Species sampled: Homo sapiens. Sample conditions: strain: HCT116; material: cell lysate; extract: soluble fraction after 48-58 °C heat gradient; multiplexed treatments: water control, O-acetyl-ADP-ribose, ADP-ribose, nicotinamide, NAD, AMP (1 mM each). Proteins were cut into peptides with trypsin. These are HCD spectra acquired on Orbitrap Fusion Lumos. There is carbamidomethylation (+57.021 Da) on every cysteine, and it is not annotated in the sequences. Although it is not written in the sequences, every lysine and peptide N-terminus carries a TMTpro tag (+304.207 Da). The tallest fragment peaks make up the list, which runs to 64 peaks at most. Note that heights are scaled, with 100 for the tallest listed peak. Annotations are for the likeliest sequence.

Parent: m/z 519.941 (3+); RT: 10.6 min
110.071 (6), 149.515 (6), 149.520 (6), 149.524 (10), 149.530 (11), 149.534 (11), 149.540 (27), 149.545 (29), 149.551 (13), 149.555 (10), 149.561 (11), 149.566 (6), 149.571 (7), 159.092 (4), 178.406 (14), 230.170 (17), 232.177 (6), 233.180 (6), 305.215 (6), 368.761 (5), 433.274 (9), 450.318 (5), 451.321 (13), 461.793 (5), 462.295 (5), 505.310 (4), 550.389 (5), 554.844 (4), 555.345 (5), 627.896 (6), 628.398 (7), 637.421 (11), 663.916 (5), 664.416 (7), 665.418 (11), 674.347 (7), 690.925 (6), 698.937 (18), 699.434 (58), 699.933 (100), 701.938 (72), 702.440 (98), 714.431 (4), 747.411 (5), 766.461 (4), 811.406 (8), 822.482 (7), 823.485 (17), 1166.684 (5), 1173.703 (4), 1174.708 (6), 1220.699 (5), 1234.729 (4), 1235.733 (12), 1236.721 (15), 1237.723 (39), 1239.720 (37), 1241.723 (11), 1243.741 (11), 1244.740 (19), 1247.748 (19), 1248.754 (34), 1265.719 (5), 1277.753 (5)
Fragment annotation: 433.274: b1, 811.406: y6, 674.347: y5, 305.215: whole tag, 110.071: H immonium, 747.411: b3, 159.092: W immonium
Interpretation: QWQHQELER
Certainty: 0.90
Competing matches: -
PTMs: only the fixed ones; Chemical formula: C62[13C]7H105N19[15N]2O20; Cleavages seen: 3 of 8; Neutral mass: 1556.801 Da; Order taken from the database: W2-Q3, Q5-R9